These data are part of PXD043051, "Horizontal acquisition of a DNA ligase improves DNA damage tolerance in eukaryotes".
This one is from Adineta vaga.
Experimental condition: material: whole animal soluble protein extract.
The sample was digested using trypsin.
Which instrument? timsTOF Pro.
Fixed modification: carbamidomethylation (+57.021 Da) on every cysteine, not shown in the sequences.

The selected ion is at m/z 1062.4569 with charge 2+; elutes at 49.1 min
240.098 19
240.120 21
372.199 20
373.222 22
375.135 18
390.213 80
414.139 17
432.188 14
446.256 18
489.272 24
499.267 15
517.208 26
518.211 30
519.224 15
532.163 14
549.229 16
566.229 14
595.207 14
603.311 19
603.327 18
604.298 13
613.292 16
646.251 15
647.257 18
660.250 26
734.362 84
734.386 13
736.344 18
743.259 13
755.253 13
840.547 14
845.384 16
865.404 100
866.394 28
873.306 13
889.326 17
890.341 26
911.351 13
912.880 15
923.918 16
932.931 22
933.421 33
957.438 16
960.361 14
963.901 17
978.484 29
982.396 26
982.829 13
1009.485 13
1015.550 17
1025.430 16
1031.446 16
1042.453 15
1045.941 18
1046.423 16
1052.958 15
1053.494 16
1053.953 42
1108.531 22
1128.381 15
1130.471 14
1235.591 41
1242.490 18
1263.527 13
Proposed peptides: not identified
Neutral mass: 2122.899 Da